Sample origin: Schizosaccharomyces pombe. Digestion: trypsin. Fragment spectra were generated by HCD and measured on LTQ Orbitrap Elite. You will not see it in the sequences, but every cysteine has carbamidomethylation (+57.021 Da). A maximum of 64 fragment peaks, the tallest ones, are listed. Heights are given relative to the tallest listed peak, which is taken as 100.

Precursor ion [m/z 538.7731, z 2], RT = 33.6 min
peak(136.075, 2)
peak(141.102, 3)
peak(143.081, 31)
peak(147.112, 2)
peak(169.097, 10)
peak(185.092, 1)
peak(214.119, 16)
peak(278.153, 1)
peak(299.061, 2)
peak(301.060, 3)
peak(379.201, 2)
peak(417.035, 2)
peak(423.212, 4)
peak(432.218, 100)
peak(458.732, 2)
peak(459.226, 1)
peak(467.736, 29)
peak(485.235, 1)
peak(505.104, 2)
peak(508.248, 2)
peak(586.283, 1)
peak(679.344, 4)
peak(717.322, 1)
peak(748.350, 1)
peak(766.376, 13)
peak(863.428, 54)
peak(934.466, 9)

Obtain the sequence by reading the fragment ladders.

Precursor m/z 538.7731 at 2+ works out to 1075.532 Da neutral mass.

y series read C-terminus first; origin at water plus a proton (19.018):
y1 147.112: +128.094 = K
y2 278.153: +131.041 = M
y3 379.201: +101.048 = T
y? 679.344: +300.143 = a gap (residues unknown)
y? 766.376: +87.032 = S
y? 863.428: +97.052 = P
y? 934.466: +71.038 = A
From the final y ion to the full peptide (MH+): 142.07 = possibly A + A

b ladder from the N-terminus, baseline proton = 1.007:
b2 143.081: +142.074 = possibly A + A
b3 214.119: +71.038 = A
b? 485.235: +271.116 = maybe D + R; order not shown

The complement of y 679.344 lies 87.03 from b 485.235: S
The complement of y 379.201 lies 213.11 from b 485.235: maybe G + R, or N + V; order not shown

Partial sequence: [gap 142.074]APSS[gap 213.11]TMK.

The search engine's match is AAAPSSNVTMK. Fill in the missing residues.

AA weighs 142.074, for the gap of 142.074.
NV weighs 213.111, for the gap of 213.11.
Total: 1075.533 Da calculated, 1075.532 Da from the precursor.

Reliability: very strong
Fragment matches:
m/z 147.112: y1
m/z 278.153: y2
m/z 379.201: y3
m/z 679.344: y6
m/z 766.376: y7
m/z 863.428: y8
m/z 432.218: y8^2+
m/z 934.466: y9
m/z 467.736: y9^2+
m/z 143.081: b2
m/z 214.119: b3
m/z 485.235: b6
m/z 423.212: y8-H2O^2+
m/z 458.732: y9-H2O^2+
m/z 459.226: y9-NH3^2+
m/z 141.102: internal-AP-CO
m/z 169.097: internal-AP
m/z 185.092: internal-PS
m/z 586.283: internal-PSSNVT